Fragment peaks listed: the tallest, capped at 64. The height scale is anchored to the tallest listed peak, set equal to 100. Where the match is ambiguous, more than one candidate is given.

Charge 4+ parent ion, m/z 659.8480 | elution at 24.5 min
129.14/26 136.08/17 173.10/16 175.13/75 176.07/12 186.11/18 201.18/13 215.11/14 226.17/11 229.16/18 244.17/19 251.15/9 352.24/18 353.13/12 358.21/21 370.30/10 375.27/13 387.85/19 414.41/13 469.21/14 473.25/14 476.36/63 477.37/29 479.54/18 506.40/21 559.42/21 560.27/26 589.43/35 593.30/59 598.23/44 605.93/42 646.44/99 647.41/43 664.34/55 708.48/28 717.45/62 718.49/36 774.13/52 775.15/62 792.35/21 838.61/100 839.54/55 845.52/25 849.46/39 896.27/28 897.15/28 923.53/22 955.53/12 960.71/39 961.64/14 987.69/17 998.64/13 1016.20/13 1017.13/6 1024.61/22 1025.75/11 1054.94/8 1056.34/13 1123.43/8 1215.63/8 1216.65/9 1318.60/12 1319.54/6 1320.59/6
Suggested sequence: LPSDRPSNKVQTPQQDQAGITSIR (prob. 0.90)
Molecular formula: C110H186N36O39 | Theoretical neutral mass: 2635.3678 Da | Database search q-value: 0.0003 | From protein: Unconventional myosin-XIX (Myo19, Q5SV80) | Position in protein: 894-917 | Protein's organism: Mus musculus | Measured neutral mass: 2635.363 Da | Order not fixed by the main ion series: L1-P13, Q15-D16, S22-I23
Peaks accounted for:
175.13  y1
375.27  y3
476.36  y4
589.43  y5
598.23  b16+++
646.44  y6
647.41  y6 M+1
664.34  b18+++
717.45  y7
718.49  y7 M+1
775.15  b14++
845.52  y8
849.46  b8-H2O
960.71  b17++
1024.61  b19++
1216.65  y11

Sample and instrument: The sample is from Mus musculus. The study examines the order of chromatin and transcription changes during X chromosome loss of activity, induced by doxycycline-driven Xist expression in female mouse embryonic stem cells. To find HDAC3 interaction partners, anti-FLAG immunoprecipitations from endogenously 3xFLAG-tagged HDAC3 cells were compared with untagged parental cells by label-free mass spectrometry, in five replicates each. Recorded for this sample: strain: TX1072 female embryonic stem cell line or derived clone; material: embryonic stem cell nuclear extract; extract: anti-FLAG immunoprecipitation, on-bead digest. Enzyme used for proteolysis: trypsin. Acquired on Orbitrap Fusion with HCD. Fragment tolerance: 0.5 m/z.